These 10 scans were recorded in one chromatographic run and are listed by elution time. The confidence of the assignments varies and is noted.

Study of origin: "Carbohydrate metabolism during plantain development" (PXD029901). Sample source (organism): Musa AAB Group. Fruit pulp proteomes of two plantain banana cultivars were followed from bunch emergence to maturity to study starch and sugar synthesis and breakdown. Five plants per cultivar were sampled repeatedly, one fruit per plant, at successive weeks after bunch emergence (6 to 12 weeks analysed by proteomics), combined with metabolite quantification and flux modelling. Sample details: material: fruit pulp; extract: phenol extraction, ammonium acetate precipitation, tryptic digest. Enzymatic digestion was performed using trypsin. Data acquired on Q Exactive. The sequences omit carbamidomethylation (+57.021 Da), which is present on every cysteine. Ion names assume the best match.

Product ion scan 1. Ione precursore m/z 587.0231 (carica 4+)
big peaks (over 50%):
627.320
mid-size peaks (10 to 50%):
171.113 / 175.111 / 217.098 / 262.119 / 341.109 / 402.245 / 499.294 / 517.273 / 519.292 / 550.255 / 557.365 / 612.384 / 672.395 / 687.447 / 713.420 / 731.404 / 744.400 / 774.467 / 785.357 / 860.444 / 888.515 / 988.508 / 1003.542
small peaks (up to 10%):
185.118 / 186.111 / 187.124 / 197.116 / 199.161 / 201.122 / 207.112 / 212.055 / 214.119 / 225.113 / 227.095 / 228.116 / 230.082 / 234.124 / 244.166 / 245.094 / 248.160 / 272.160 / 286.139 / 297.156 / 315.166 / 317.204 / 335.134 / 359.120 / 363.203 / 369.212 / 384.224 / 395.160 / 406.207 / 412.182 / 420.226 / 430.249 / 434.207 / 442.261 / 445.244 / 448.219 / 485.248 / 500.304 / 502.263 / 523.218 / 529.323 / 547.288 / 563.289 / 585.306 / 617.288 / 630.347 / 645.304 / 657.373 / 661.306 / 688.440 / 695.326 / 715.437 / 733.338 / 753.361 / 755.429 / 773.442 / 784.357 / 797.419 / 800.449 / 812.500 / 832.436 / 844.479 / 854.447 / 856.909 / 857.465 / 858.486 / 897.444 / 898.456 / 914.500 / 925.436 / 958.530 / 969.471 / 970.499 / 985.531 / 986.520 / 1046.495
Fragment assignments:
402.245  y3 +NLR
517.273  y4 +D
630.347  y5 +I
731.404  y6 +T
860.444  y7 +E
988.508  y8 +Q
563.289  y9(2+) +H
856.909  y14(2+)
925.436  y15(2+) +H
617.288  y15(3+)
695.326  y17(3+) +FS
733.338  y18(3+) +N
550.255  y18(4+)
262.119  b2 +FN
970.499  y8-18
245.094  b2-17
234.124  a2
Candidates:
#1 FNFSHGTHEYHQETIDNLR (prob. 70%)
#2 FNFSHGTHEYHQETLDNLR (prob. 30%)
Mass alone cannot separate the I and L versions.

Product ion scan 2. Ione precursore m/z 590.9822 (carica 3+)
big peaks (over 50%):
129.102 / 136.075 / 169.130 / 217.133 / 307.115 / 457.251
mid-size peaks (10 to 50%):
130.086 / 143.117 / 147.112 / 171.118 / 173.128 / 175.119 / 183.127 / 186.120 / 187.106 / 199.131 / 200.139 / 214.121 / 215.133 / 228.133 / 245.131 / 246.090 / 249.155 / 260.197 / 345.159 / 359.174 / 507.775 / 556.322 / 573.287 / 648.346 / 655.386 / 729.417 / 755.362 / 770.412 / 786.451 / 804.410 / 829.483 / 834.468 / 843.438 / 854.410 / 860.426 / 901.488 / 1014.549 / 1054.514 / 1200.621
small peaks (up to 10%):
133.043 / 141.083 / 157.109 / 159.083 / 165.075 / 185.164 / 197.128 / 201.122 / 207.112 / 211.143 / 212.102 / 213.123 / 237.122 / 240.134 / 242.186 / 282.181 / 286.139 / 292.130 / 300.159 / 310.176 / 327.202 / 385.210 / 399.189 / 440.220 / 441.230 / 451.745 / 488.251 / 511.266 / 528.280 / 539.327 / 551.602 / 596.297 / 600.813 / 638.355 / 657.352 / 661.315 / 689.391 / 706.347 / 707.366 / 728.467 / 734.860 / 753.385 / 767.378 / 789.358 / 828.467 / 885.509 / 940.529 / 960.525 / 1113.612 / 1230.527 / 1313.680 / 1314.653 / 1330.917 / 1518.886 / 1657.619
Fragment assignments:
147.112  y1 +K
260.197  y2 +I
689.391  y6
804.410  y7 +D
1014.549  y9 +PI
507.775  y9(2+)
1200.621  y11 +GE
600.813  y11(2+)
1313.680  y12 +I
657.352  y12(2+)
245.131  b2 +IM
359.174  b3 +N
129.102  y1-18
130.086  y1-17
242.186  y2-18
648.346  y12-18(2+)
217.133  a2
286.139  internal GDI
327.202  internal NVI
345.159  internal MNV
Candidates:
#1 IMNVIGEPIDEKGDIK (prob. 99%)
Formula: C77H131N19O26S; Residues whose order the peaks leave open: I1-M2, G6-E7, P8-I9, E11-D14

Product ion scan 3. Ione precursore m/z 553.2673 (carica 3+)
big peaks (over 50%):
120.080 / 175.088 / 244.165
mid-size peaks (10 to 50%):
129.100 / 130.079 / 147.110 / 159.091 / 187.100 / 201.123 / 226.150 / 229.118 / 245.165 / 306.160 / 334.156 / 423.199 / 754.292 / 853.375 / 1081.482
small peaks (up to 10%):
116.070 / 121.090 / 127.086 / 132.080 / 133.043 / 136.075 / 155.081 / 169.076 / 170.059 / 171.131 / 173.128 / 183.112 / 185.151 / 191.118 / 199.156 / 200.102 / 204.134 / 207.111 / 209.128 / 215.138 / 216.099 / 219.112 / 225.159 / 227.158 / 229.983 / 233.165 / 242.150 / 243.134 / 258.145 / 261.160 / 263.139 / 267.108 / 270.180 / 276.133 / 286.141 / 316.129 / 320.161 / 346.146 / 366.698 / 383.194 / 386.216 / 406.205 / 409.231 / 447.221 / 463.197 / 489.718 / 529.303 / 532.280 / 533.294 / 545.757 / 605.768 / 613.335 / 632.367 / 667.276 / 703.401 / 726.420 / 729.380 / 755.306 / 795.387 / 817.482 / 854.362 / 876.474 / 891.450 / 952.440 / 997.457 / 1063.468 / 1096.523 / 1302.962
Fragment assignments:
147.110  y1 +K
244.165  y2 +P
529.303  y5 +GID
795.387  y7 +EH
997.457  y9 +SD
1096.523  y10 +V
334.156  b2 +FW
463.197  b3 +E
306.160  a2
286.141  internal GID
383.194  internal GIDP
423.199  internal HGID
120.080  immonium F
159.091  immonium W
Candidates:
#1 FWEVVSDEHGIDPK (prob. 99%)
Formula: C76H108N18O24; Residues whose order the peaks leave open: F1-W2, S6-D7, E8-H9, G10-D12

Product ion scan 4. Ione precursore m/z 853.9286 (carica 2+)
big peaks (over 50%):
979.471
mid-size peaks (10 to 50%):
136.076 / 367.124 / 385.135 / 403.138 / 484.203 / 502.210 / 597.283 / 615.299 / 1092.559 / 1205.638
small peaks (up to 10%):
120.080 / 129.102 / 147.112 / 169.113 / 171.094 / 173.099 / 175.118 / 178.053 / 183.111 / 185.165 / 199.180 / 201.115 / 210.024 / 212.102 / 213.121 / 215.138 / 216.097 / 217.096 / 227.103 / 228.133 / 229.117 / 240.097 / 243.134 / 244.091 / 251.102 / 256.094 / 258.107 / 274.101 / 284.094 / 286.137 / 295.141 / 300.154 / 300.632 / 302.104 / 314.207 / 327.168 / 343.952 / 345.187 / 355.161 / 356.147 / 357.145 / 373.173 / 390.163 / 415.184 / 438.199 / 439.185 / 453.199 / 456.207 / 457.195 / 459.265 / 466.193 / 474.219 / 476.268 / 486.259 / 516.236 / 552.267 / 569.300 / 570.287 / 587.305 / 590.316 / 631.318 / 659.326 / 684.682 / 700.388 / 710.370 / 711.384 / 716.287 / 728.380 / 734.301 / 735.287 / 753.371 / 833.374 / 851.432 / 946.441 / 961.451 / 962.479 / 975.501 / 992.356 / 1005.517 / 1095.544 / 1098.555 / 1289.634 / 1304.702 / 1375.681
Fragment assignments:
147.112  y1 +K
476.268  y4 +TEV
590.316  y6 +GG
753.371  y7 +Y
979.471  y9 +PE
1092.559  y10 +L
1205.638  y11 +L
1304.702  y12 +V
302.104  b3 +EGD
403.138  b4 +T
502.210  b5 +V
615.299  b6 +L
728.380  b7 +L
129.102  y1-18
961.451  y9-18
385.135  b4-18
484.203  b5-18
597.283  b6-18
710.370  b7-18
274.101  a3
474.219  a5
587.305  a6
700.388  a7
216.097  internal GGT
227.103  internal PE
229.117  internal EV
314.207  internal TVL
373.173  internal GDTV
390.163  internal PEY
136.076  immonium Y
Candidates:
#1 EGDTVLLPEYGGTEVK (prob. 99%)
Formula: C75H119N17O28; Residues whose order the peaks leave open: E1-D3, P8-E9, T13-V15

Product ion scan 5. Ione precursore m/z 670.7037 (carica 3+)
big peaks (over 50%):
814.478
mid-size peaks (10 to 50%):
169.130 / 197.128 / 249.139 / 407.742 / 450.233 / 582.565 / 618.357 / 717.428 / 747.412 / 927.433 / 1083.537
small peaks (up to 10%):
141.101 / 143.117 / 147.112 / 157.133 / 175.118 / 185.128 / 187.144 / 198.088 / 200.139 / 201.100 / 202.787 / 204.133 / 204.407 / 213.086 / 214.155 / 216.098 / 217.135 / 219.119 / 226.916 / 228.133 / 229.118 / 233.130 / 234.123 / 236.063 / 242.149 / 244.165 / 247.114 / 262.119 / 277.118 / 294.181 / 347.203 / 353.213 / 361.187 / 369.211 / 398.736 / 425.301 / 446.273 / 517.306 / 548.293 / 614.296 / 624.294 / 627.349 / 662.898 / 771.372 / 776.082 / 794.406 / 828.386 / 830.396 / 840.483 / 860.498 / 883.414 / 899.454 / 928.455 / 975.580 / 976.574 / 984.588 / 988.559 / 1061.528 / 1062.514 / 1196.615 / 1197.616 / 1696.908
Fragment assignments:
175.118  y1 +R
347.203  y3 +AT
446.273  y4 +V
517.306  y5 +A
618.357  y6 +T
717.428  y7 +V
814.478  y8 +P
407.742  y8(2+)
984.588  y10 +GI
228.133  b3 +AGV
624.294  b6 +QHM
771.372  b7 +F
828.386  b8 +G
927.433  b9 +V
1083.537  b11 +VG
1196.615  b12 +I
747.412  b15(2+) +PVT
398.736  y8-18(2+)
200.139  a3
899.454  a9
197.128  internal PV
242.149  internal AVA
369.211  internal PVTA
1197.616  b12 iso1
Candidates:
#1 AGVQHMFGVVGIPVTAVATR (prob. 99%)
Formula: C90H148N26O24S; Residues whose order the peaks leave open: A1-V3, Q4-M6, A18-T19

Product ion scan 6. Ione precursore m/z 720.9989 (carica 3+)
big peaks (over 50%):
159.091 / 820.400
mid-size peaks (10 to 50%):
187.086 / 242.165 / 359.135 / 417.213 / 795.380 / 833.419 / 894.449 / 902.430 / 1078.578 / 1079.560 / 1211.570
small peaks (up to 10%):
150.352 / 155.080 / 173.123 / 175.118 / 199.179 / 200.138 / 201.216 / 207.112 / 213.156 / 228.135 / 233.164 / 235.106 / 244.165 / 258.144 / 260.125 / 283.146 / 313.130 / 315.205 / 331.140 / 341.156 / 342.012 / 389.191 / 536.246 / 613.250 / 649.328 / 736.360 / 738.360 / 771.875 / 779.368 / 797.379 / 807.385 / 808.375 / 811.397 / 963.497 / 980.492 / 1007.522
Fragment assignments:
536.246  y5
649.328  y6 +L
736.360  y7 +S
833.419  y8 +P
417.213  y8(2+)
980.492  y9 +F
1079.560  y10 +V
771.875  y15(2+)
820.400  y16(2+) +P
359.135  b3 +DGW
811.397  y16-18(2+)
331.140  a3
155.080  internal PG
389.191  internal PPGH
159.091  immonium W
Candidates:
#1 DGWYPPGHGDVFPSLMNSGK (prob. 90%)
Formula: C98H137N25O29S; Residues whose order the peaks leave open: D1-W3, P6-D10, M16-K20

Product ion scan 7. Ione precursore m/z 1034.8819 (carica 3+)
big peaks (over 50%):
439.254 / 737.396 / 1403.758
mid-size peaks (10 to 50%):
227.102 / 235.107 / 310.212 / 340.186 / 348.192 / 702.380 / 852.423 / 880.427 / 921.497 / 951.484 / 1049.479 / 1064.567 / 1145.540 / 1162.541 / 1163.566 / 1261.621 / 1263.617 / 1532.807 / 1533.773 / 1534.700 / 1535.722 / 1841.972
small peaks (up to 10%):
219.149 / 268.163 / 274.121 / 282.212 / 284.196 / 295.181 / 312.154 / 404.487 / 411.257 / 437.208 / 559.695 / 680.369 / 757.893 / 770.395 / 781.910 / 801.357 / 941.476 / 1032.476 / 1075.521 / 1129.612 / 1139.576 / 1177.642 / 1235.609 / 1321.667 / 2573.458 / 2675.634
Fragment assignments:
680.369  y6
737.396  y7 +G
852.423  y8 +D
951.484  y9 +V
1064.567  y10 +L
1177.642  y11 +I
1403.758  y13 +PE
702.380  y13(2+)
1532.807  y14 +E
1841.972  y17 +PIV
921.497  y17(2+)
1321.667  y24(2+)
235.107  b2 +YA
348.192  b3 +I
1049.479  b9
1162.541  b10 +L
1261.621  b11 +V
757.893  y14-18(2+)
1145.540  b10-17
227.102  internal EP
274.121  internal IC
310.212  internal LVP
340.186  internal PEI
439.254  internal PIVE
Candidates:
#1 YAIICQENGLVPIVEPEILVDGPHDIAK (prob. 99%)
Formula: C140H224N34O43S; Residues whose order the peaks leave open: Y1-A2, C5-G9, P12-V14, P16-E17, P23-K28

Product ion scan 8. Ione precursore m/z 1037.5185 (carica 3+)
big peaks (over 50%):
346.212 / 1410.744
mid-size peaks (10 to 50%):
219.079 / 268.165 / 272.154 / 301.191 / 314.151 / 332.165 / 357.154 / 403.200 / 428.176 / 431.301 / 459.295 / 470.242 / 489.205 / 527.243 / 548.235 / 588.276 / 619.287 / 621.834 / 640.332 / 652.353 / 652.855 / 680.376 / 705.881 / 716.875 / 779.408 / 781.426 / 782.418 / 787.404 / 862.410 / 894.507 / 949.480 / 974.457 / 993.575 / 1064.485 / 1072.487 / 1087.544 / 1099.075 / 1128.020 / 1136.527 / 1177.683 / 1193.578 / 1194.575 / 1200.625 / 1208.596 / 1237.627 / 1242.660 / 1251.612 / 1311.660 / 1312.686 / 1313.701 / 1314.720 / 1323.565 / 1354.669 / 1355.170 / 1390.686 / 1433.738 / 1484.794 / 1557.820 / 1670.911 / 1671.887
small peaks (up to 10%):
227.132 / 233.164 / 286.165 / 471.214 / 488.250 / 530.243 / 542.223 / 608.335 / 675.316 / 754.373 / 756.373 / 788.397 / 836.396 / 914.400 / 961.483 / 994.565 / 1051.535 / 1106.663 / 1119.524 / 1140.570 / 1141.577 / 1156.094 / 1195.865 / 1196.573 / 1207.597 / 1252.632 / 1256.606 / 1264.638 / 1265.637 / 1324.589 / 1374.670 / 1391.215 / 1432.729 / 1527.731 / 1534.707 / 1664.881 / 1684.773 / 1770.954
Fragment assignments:
862.410  y7
961.483  y8 +V
1242.660  y11 +PAL
621.834  y11(2+)
1313.701  y12 +A
1410.744  y13 +P
705.881  y13(2+)
1557.820  y14 +F
779.408  y14(2+)
1670.911  y15 +I
1099.075  y21(2+)
1156.094  y22(2+) +N
1237.627  y23(2+) +Y
1354.669  y25(2+) +SF
219.079  b2 +MS
332.165  b3 +I
403.200  b4 +A
914.400  b8
314.151  b3-18
619.287  b6-18
1323.565  b13-18
428.176  internal PGSDA
527.243  internal PGSDAV
1355.170  y25(2+) iso1
Candidates:
#1 MSIASFYNPGSDAVIFPAPALVEKEAEEK (prob. 90%)
Formula: C141H216N32O45S; Residues whose order the peaks leave open: M1-S2, S5-F6, P9-V14, P19-L21, E23-K29

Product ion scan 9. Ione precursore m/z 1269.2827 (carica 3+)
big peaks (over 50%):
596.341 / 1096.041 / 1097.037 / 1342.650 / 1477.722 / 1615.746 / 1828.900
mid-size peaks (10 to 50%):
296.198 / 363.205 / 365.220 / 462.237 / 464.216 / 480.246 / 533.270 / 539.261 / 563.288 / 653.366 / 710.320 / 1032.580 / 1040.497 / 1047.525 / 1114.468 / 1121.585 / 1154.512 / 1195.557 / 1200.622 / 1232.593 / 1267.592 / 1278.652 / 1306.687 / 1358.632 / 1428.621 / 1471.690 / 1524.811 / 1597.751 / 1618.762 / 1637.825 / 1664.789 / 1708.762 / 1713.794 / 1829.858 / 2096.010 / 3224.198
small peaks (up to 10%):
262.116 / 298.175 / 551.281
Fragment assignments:
1342.650  y11
1471.690  y12 +E
1618.762  y13 +F
1828.900  y15 +PL
1047.525  y18(2+) +PPA
1096.041  y19(2+) +P
480.246  b5
551.281  b6 +A
1195.557  b12
1358.632  b13 +Y
1615.746  b15 +KE
1232.593  b23(2+)
1713.794  y14-18
462.237  b5-18
533.270  b6-18
1597.751  b15-18
363.205  internal PPPA
Candidates:
#1 [-17.0265]-QPIGTAAQSDKDYKEPPPAPLFEPGELTSWSFYR (prob. 90%)
Formula: C176H253N41O54; Residues whose order the peaks leave open: Q1-T5, A7-D12, K14-E15, P17-A19, P20-L21, P24-R34
Looks chimeric with: SGAFGSYDYNPLLDSLEGNSGYGR/2 at m/z 1270.07, with y5 539.261, y7 710.320, y11 1154.512, y12 1267.592, y14 1477.722

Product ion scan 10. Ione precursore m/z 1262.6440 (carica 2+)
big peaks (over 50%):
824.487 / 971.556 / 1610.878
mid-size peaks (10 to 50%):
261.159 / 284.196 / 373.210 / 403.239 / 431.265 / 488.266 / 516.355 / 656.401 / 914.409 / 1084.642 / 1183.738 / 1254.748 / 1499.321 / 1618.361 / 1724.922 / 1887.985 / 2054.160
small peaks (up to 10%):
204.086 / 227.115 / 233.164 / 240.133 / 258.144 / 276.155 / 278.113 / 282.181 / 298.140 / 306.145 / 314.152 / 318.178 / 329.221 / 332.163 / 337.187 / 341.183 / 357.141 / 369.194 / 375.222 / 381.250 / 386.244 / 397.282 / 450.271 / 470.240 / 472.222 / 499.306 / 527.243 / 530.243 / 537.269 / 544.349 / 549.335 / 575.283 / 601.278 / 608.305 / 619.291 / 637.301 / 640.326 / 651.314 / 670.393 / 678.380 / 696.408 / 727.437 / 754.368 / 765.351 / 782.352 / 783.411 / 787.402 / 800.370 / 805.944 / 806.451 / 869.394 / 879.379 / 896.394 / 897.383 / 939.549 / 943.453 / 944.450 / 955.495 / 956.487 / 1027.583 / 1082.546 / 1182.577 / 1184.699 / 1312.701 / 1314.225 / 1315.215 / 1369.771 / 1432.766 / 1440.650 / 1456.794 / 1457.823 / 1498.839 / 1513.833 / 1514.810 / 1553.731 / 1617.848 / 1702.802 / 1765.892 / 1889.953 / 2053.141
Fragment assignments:
276.155  y2 +EK
375.222  y3 +V
656.401  y6 +PAL
727.437  y7 +A
824.487  y8 +P
971.556  y9 +F
1084.642  y10 +I
1254.748  y12 +AV
1369.771  y13 +D
1456.794  y14 +S
1513.833  y15 +G
1610.878  y16 +P
805.944  y16(2+)
1724.922  y17 +N
1887.985  y18 +Y
332.163  b3 +MSI
637.301  b6 +ASF
800.370  b7 +Y
914.409  b8 +N
1440.650  b14
1553.731  b15 +I
258.144  y2-18
314.152  b3-18
472.222  b5-18
619.291  b6-18
782.352  b7-18
896.394  b8-18
897.383  b8-17
233.164  internal IF-28
240.133  internal APA
261.159  internal IF
278.113  internal YN
282.181  internal PAL
284.196  internal AVI
306.145  internal ASF
337.187  internal PAPA
357.141  internal PGSD
381.250  internal PALV
431.265  internal AVIF
450.271  internal PAPAL
527.243  internal PGSDAV
806.451  y16(2+) iso1
Candidates:
#1 MSIASFYNPGSDAVIFPAPALVEK (prob. 99%)
Formula: C117H178N26O34S; Residues whose order the peaks leave open: M1-I3, A4-F6, A13-V14, P19-L21, E23-K24